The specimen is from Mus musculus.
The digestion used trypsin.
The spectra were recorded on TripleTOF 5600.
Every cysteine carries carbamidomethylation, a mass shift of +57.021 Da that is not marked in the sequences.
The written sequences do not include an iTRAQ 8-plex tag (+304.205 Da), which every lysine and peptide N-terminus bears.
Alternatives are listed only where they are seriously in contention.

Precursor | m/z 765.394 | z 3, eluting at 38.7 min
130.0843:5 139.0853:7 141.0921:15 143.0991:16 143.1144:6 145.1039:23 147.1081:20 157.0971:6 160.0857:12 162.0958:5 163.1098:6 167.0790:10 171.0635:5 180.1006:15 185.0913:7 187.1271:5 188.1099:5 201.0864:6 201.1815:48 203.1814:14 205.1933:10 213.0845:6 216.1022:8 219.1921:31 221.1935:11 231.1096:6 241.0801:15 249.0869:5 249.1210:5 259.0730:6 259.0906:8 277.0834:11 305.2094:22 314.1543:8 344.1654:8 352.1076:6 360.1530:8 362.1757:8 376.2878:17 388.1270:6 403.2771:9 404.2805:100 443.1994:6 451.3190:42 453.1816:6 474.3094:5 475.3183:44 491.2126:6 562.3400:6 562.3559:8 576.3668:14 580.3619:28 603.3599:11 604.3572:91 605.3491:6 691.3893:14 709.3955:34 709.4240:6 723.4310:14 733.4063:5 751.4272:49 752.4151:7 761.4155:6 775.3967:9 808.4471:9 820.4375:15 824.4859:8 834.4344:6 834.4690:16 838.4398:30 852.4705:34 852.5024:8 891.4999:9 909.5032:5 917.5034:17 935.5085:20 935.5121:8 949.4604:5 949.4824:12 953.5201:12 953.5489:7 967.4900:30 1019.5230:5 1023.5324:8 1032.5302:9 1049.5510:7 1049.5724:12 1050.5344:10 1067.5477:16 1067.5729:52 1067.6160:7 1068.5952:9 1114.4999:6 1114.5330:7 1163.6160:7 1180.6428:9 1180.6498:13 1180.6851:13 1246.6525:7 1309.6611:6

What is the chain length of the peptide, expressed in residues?
14 residues.

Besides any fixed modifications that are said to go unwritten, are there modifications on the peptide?
Yes. Modification entry: oxidation on M9.

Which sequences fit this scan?
VAEFTTNLM[+15.9949]EEEEK (near certain)

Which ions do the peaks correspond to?
internal AE = 201.0864; internal EE-H2O = 241.0801; internal FT = 249.1210; internal M[+15.9949]E-H2O = 259.0730; internal EE = 259.0906; internal M[+15.9949]E = 277.0834; cleaved tag = 305.2094; a1 = 376.2878; b1 = 404.2805; y1 = 451.3190; b2 = 475.3183; y2-H2O = 562.3559; a3 = 576.3668; y2 = 580.3619; b3 = 604.3572; y3-H2O = 691.3893; y3 = 709.3955; a4 = 723.4310; b4-H2O = 733.4063; b4 = 751.4272; y4-H2O = 820.4375; a5 = 824.4859; b5-H2O = 834.4690; y4 = 838.4398; b5 = 852.4705; b6-H2O = 935.5121; y5-H2O = 949.4824; b6 = 953.5201; y5 = 967.4900; b7-H2O = 1049.5510; b7-NH3 = 1050.5344; b7 = 1067.5729; y6 = 1114.5330; b8-NH3 = 1163.6160; b8 = 1180.6498; b9-H2O = 1309.6611

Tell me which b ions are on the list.
b1, b2, b3, b4, b5, b6, b7 and b8.

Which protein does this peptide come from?
Myosin-9 (Myh9, Q8VDD5), residues 1001 to 1014.